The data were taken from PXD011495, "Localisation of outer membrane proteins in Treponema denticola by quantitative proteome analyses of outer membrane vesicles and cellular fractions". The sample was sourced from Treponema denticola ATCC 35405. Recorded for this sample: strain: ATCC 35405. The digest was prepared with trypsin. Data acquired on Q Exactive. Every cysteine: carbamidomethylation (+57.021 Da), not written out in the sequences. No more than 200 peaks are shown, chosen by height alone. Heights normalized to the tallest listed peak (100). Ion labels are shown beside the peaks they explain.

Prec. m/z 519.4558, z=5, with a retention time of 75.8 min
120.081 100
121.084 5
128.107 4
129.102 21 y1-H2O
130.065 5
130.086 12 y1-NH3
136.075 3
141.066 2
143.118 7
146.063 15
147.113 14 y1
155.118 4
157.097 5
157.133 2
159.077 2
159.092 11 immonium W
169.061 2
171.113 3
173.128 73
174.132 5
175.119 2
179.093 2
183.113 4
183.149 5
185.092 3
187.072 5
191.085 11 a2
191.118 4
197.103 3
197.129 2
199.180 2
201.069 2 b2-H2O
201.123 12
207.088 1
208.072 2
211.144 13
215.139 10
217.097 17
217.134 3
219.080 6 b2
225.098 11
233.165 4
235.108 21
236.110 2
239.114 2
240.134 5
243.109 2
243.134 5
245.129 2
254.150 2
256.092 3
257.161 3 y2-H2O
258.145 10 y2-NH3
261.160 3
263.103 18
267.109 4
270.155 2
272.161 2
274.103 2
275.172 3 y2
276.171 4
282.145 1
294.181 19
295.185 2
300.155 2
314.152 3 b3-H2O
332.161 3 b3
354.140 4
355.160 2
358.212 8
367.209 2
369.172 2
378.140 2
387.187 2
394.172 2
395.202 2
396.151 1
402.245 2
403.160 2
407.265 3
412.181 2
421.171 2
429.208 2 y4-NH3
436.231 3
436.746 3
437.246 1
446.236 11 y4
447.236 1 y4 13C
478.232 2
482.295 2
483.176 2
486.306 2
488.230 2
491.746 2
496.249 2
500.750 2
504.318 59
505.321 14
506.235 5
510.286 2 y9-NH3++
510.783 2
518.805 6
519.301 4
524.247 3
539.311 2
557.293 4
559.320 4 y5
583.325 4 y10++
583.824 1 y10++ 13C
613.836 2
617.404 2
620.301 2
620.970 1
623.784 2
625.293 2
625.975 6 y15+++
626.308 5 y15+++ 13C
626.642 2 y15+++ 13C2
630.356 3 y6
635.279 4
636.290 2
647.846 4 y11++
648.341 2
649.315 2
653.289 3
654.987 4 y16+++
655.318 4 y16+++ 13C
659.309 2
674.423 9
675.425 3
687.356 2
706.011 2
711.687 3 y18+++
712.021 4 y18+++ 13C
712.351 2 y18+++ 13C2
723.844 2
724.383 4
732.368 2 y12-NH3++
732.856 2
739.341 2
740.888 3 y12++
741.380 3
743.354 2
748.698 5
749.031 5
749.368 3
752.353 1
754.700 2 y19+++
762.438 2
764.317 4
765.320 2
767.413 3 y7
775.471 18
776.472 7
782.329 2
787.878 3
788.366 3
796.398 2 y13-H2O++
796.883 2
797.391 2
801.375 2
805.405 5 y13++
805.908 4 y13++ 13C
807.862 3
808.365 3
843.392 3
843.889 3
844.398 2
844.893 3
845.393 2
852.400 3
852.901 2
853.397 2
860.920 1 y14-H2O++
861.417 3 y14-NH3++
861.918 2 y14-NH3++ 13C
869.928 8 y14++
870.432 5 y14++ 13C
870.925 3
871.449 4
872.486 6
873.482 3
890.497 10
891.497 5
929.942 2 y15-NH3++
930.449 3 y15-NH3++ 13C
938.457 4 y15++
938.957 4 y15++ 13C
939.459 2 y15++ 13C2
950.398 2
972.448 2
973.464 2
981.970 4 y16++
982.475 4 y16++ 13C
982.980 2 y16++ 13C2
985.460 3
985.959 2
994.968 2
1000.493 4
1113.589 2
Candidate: MSLEGLSHEEWEELRHALGNQK [0.99]
Modified residues: none
Share of listed intensity explained: 22%
Cleavages seen: 16 of 21
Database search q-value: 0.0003
Organism: Treponema denticola
Order taken from the database: M1-S2, G5-L6, E13-R15, G19-N20
Looks chimeric with: FDTGIPLFK, 2+, precursor 519.29. Ions: b2 263.103, y2 294.181, y3 407.265, b4 421.171, y4 504.318, y5 617.404, y6 674.423, y7 775.471, y8 890.497